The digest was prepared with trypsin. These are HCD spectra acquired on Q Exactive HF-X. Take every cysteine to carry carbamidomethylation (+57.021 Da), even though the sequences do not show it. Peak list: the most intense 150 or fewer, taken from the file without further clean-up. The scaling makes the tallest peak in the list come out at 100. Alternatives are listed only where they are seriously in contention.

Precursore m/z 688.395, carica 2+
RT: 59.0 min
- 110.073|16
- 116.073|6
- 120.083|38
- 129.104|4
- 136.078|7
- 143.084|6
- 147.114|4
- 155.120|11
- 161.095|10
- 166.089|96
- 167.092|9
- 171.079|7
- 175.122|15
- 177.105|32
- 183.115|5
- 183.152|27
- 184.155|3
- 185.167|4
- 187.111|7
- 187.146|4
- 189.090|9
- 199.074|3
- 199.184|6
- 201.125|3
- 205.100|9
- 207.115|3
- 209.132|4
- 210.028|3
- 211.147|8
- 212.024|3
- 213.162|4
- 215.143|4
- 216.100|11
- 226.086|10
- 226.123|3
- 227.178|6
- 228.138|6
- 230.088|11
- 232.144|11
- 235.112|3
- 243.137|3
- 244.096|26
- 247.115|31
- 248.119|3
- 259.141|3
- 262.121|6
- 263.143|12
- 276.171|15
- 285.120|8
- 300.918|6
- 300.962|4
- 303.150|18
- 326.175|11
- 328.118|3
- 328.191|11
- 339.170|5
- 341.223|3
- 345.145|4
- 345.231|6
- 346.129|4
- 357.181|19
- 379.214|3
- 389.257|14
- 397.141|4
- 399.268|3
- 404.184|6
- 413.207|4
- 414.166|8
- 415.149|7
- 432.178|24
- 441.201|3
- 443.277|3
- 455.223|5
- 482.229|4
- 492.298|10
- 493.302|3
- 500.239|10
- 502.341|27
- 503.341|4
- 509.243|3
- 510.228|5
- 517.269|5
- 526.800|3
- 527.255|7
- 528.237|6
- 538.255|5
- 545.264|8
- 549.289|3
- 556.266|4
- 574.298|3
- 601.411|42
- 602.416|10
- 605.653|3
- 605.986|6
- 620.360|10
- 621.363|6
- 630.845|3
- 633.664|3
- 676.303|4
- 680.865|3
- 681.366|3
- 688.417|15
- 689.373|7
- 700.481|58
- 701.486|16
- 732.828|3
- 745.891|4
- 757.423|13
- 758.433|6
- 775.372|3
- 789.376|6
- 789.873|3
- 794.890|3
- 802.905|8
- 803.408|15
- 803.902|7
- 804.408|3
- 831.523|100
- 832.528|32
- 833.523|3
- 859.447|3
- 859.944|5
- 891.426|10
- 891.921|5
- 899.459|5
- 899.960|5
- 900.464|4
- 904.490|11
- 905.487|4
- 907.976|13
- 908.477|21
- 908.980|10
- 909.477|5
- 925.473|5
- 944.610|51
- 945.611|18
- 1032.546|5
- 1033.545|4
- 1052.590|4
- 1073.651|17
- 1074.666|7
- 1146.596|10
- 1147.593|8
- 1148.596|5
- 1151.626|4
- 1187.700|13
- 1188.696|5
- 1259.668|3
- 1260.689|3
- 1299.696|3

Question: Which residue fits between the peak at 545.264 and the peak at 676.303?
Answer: The residue matching the gap of 131.039 is methionine (M), residue mass 131.040.

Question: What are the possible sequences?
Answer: STNELMVVLITR
Confidence in the match: 99%

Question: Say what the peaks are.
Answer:
  175.122 y1
  276.171 y2
  389.257 y3
  502.341 y4
  601.411 y5
  700.481 y6
  831.523 y7
  944.610 y8
  1073.651 y9
  1187.700 y10
  189.090 b2
  432.178 b4
  545.264 b5
  676.303 b6
  775.372 b7
  259.141 y2-NH3
  171.079 b2-H2O
  285.120 b3-H2O
  414.166 b4-H2O
  415.149 b4-NH3
  527.255 b5-H2O
  528.237 b5-NH3
  161.095 a2
  404.184 a4
  517.269 a5
  339.170 internal NEL-H2O
  345.145 internal TNE
  357.181 internal NEL
  443.277 internal LMVV
  503.341 y4 13C
  602.416 y5 13C
  701.486 y6 13C
  832.528 y7 13C
  945.611 y8 13C
  1188.696 y10 13C
Probable co-eluting peptide: VM[Oxidation]PIDETLNQFHQFLGR (3+), giving y2 232.144, b2 247.115, y3 345.231, y4 492.298, y5 620.360, y6 757.423, y7 904.490, y8 1032.546, y9 1146.596